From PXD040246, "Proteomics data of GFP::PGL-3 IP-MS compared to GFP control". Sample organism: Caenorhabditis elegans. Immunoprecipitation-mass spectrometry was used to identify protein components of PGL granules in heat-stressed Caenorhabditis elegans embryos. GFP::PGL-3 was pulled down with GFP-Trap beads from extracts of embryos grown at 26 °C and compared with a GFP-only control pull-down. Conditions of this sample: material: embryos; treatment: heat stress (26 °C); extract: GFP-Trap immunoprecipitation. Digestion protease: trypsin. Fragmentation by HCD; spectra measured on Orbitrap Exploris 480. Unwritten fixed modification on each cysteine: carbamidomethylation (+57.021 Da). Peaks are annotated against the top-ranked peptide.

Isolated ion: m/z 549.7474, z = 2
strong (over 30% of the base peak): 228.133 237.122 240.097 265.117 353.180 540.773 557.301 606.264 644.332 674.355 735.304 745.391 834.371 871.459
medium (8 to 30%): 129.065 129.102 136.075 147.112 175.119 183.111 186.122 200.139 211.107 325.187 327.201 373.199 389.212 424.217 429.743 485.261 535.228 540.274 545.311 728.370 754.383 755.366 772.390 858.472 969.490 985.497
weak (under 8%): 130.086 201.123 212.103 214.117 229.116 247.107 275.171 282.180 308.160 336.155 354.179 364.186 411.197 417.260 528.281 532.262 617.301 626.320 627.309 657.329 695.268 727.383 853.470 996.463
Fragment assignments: [(136.075, "imm. Y"), (175.119, "y1"), (237.122, "a2"), (247.107, "b2-H2O"), (265.117, "b2"), (364.186, "b3"), (535.228, "y4"), (606.264, "y5"), (735.304, "y6"), (834.371, "y7")]
Match: TYVEAACER (confidence 0.99)
Mods: only the fixed ones; Matched intensity: 29%; Bond coverage: 5 of 8; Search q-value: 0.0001; Source protein: ANK_REP_REGION domain-containing protein (CELE_F22G12.4, O45398); Order taken from the database: T1-Y2, A6-E8